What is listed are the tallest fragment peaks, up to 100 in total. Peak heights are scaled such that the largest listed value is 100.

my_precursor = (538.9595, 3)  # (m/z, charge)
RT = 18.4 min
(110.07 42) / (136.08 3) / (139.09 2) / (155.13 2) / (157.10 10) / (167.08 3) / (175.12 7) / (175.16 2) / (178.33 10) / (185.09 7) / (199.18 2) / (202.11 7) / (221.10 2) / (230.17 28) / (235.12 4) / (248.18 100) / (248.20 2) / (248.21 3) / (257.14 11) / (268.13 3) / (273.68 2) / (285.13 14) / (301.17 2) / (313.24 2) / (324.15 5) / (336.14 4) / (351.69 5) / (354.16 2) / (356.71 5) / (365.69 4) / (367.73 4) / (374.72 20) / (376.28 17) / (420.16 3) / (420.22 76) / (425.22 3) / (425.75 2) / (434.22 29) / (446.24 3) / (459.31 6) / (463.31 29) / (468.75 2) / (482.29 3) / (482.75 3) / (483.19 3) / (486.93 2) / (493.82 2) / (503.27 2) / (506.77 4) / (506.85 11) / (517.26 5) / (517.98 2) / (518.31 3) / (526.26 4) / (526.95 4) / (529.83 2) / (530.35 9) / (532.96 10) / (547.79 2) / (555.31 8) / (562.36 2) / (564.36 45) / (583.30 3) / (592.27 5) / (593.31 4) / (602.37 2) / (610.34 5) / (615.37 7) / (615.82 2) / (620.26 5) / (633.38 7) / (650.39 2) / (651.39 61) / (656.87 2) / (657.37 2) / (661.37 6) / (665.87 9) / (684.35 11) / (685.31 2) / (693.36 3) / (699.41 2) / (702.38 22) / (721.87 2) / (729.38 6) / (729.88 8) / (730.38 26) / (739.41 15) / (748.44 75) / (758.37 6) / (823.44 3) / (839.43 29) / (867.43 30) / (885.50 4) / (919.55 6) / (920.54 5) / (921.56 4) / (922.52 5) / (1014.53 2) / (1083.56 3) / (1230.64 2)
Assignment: [TMT6plex]-HFSEHPSTSK[TMT6plex] - 99%
PTMs: a TMT 6/10/11-plex tag on the N-terminus and a TMT 6/10/11-plex tag on K10; Monoisotopic mass: 1613.8567 Da; Error: -0.0 ppm; Backbone bonds with an ion: 7 of 9; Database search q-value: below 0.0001; Protein: 17S U2 SnRNP complex component HTATSF1 (HTATSF1, O43719); Protein positions: 401-410; Measured neutral mass: 1613.857 Da; Order taken from the database: H1-S3
Peaks accounted for: 110.07 (imm(H)) | 157.10 (internal-PS-CO) | 167.08 (internal-PS-H2O) | 185.09 (internal-PS) | 230.17 (tag ion) | 235.12 (internal-HP) | 273.68 (y3-H2O++) | 301.17 (b3++) | 365.69 (b4++) | 374.72 (y5++) | 376.28 (y1+) | 425.22 (b5-H2O++) | 434.22 (b5++) | 463.31 (y2+) | 482.75 (b6++) | 517.26 (b7-H2O++) | 526.26 (b7++) | 532.96 (precursor-H2O+++) | 564.36 (y3+) | 615.82 (y9-H2O++) | 633.38 (y4-H2O+) | 651.39 (y4+) | 748.44 (y5+) | 839.43 (a5+) | 867.43 (b5+) | 885.50 (y6+) | 1083.56 (y8-H2O+) | 1230.64 (y9-H2O+)

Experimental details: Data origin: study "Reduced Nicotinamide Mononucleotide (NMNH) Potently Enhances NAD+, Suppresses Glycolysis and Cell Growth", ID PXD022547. Sample species: Homo sapiens. Sample conditions: material: cultured cells. Proteins were cut into peptides with trypsin. Note that the data were acquired on Orbitrap Fusion Lumos with HCD fragmentation.